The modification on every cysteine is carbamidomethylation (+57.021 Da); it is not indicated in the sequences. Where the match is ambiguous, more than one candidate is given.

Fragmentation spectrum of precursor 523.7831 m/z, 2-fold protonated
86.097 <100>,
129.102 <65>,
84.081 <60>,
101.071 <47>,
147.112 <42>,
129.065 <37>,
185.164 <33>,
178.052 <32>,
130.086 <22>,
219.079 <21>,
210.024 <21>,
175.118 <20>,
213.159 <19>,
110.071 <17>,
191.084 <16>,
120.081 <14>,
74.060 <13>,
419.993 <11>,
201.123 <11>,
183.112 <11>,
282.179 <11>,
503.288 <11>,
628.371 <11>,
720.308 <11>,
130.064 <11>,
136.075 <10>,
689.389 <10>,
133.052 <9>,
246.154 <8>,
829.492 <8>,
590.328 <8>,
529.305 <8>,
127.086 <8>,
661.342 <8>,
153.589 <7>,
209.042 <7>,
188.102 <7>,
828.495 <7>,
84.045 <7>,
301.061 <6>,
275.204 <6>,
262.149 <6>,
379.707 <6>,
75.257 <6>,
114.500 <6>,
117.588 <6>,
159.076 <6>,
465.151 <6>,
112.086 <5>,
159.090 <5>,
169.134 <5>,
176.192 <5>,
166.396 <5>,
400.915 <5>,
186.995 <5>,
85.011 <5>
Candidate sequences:
  M(ox)ATVVSPVAR, probability 0.90
Mods: oxidation on M1
Formula: C44H79N13O14S
Share of listed intensity explained: 12%
Bonds covered: 5 of 9
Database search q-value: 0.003
Protein: Phosphodiesterase/alkaline phosphatase D (NITMOv2_0926, A0A0K2G8U6)
Residues whose order the peaks leave open: M1-A2, T3-V4, S6-V8
Matched peaks: 219.079 (b(2)), 175.118 (y(1)), 191.084 (a(2)), 74.060 (Imm-T), 628.371 (y(6)), 246.154 (y(2)), 529.305 (y(5)), 828.495 (y(8)), 112.086 (Imm-R-NH3)

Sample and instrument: The sample was sourced from Nitrospira moscoviensis. Conditions of this sample: run type: fraction series; strain: M-1; genome: NZ_CP011801.1; material: cells; medium: NOB mineral salts medium with nitrite; setting: membrane bioreactor, steady state; extract: soluble protein fraction, high pH reversed-phase fractionated; fraction: high pH fraction 3. The protease here was trypsin. Instrument = Q Exactive.